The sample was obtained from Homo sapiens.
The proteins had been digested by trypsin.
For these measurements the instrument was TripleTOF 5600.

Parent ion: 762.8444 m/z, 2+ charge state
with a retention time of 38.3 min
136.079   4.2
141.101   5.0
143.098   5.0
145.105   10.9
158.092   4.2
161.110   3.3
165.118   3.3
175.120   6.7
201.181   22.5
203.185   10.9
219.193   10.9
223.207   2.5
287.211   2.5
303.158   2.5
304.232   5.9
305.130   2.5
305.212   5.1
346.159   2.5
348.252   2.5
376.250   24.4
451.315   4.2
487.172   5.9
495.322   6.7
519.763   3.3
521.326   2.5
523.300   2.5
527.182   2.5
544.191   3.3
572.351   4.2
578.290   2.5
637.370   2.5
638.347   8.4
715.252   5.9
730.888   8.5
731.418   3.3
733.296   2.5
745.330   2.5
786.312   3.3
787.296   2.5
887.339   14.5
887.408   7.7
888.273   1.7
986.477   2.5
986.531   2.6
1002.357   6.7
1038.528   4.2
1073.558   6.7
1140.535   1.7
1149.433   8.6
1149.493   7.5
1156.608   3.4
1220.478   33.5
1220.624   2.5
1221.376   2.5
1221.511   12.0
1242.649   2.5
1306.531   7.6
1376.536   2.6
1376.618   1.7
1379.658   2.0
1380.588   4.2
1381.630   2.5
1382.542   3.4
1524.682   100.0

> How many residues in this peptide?
11 residues in total.

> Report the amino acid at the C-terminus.
It is arginine (R).

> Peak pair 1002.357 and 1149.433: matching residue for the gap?
Gap of 147.076 observed, consistent with residue mass 147.068 for phenylalanine (F).

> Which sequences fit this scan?
[+304.2054]-AFDTAGNGYC[+45.9877]R
Confidence: 99%
Runners-up: none

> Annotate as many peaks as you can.
- b1, 376.250
- y8, 887.339
- y10, 1149.433
- b3, 638.347
- y9, 1002.357
- y1, 175.120
- a2, 495.322
- y3, 487.172
- y6, 715.252
- tag ion, 305.212
- y1-NH3, 158.092
- Imm-Y, 136.079
- b8, 1038.528
- y4, 544.191
- y7, 786.312
- a1, 348.252
- y4-NH3, 527.182